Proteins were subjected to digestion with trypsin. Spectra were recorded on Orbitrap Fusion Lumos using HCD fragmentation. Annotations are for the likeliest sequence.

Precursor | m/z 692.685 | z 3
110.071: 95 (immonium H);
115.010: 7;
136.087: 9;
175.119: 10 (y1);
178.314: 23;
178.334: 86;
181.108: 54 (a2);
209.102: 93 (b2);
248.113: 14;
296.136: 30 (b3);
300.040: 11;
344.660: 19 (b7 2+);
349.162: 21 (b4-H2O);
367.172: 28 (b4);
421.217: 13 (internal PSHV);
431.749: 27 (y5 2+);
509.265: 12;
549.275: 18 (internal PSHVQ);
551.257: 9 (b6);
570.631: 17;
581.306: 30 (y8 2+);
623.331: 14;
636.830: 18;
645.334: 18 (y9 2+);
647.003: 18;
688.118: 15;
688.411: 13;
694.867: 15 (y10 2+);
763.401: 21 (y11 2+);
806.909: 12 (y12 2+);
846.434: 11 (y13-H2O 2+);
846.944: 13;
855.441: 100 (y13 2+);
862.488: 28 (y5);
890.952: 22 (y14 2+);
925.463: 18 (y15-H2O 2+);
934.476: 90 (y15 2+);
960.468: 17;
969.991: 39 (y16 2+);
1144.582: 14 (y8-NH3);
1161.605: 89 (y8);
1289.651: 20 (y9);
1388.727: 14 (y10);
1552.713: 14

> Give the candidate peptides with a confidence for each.
  HASAPSHVQPSDSEK[TMT6plex]NR | confident, 99%

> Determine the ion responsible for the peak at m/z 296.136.
Identity of m/z 296.136: b3 - the first 3 residues (HAS), charge 1+.

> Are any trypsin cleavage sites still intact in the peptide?
Yes, 1; the enzyme did not cut after K15.

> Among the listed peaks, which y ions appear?
y1, y5, y8, y9, y10, y11, y12, y13, y14, y15 and y16.